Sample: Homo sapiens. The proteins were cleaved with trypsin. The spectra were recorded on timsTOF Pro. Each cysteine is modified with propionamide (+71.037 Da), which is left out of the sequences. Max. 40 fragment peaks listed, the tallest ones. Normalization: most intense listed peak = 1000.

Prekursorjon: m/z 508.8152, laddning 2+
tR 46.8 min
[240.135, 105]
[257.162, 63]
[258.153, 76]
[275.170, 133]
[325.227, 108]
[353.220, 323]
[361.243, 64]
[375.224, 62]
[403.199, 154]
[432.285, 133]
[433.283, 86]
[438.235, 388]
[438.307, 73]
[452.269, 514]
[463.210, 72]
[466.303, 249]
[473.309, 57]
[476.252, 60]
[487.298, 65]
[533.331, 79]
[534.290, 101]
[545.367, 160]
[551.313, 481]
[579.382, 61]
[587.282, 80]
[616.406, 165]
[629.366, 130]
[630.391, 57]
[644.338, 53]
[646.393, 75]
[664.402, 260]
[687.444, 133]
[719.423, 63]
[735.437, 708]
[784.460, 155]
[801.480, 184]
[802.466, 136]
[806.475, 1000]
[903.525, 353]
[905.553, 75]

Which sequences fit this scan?
LPAAILYQK
How sure: confident, 99%
Next best: n/a

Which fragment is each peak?
275.17 (y2), 438.24 (y3), 551.31 (y4), 664.40 (y5), 735.44 (y6), 806.48 (y7), 903.53 (y8), 452.27 (y8^2+), 353.22 (b4), 466.30 (b5), 579.38 (b6), 257.16 (y2-H2O), 534.29 (y4-NH3), 438.31 (a5), 240.14 (internal PAA), 629.37 (internal PAAILY)